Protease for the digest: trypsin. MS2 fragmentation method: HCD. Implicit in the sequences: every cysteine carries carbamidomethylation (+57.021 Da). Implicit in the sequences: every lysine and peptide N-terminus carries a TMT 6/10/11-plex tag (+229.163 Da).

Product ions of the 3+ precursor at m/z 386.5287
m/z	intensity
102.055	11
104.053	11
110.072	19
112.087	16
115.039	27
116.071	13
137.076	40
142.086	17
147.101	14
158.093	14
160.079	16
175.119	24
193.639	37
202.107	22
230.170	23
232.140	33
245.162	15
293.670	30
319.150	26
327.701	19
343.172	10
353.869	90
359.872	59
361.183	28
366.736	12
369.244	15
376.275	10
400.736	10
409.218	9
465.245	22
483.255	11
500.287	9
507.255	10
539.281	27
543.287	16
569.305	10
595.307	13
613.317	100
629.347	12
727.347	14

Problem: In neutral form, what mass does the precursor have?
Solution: 1156.564 Da [(m/z − 1.00728) × 3].

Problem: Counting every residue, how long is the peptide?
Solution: Its length is 7 residues.

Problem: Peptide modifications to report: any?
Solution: Yes, the peptide has phosphorylation on S3.

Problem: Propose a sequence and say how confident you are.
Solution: RMS(ph)LEGR - 0.99

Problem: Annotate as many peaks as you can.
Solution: 102.055 immonium E, 104.053 immonium M, 112.087 immonium R-17, 158.093 y1-17, 175.119 y1, 193.639 b1^2+, 230.170 intact tag, 232.140 y2, 293.670 b3-98^2+, 343.172 y3-18, 353.869 parent-98^3+, 361.183 y3, 500.287 b2-17, 543.287 y5-98

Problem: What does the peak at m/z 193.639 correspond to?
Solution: For m/z 193.639, the assignment is b1^2+: the first residue (R), charge 2+.

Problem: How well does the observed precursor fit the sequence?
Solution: Against the calculated m/z of 386.5282, the error is +1.4 ppm.